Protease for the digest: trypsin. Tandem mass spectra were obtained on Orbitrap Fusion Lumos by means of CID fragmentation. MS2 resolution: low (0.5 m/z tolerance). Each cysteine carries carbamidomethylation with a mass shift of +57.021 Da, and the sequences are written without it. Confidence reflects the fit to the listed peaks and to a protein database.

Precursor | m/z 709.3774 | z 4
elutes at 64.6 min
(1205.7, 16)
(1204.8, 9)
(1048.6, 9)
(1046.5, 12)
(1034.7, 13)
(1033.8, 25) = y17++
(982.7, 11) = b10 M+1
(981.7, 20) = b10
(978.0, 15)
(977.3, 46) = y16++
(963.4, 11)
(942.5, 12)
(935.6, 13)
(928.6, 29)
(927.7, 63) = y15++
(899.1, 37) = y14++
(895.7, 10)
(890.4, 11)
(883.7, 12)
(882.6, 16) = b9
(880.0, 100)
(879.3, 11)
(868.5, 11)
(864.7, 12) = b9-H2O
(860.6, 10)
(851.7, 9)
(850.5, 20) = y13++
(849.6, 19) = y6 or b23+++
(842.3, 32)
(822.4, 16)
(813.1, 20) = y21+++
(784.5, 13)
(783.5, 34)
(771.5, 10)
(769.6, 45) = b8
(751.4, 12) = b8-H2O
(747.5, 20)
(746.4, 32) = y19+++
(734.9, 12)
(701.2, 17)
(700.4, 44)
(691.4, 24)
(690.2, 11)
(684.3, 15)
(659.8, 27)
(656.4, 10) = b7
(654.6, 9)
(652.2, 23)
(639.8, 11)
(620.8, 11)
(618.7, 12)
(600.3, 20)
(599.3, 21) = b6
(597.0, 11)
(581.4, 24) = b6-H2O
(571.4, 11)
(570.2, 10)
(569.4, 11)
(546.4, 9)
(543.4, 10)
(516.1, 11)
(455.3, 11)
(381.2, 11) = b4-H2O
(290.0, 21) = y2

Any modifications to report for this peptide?
No, nothing to report.

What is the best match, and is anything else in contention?
VVLSEAGILVGPYVVVRPHEWEDDR, 99%

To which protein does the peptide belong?
D-alanine--D-alanine ligase (ddl, U1FEY4), residues 146 to 170.

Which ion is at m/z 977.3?
You are looking at y16++ at m/z 977.3, which corresponds to the last 16 residues (VGPYVVVRPHEWEDDR), charge 2+.